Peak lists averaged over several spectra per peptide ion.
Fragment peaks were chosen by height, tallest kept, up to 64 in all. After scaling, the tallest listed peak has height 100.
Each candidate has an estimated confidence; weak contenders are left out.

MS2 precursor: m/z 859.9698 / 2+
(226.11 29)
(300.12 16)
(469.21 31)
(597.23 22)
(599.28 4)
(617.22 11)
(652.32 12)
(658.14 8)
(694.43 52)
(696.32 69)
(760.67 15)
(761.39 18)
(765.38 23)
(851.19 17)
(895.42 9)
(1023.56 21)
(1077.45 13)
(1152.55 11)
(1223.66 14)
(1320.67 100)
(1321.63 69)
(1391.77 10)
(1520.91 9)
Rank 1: VVEAPAEEEAPKPKPK 99%
Chemical formula: C77H127N19O25 | Intensity explained: 90% | Backbone bonds with an ion: 10 of 15 | Residues whose order the peaks leave open: P13-K16
Ions assigned:
469.21,y4
597.23,y5
694.43,y6
765.38,y7
1023.56,y9
1152.55,y10
1223.66,y11
1320.67,y12
1391.77,y13
1520.91,y14
761.39,y14 2+
696.32,b7
226.11,y2-H2O
300.12,a3
652.32,y12-H2O 2+ or y12-NH3 2+
851.19,precursor-H2O 2+
1321.63,y12 isotope

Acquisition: Organism of origin: Zea mays. Fragmentation was done with HCD. Fragment tolerance: 0.5 m/z.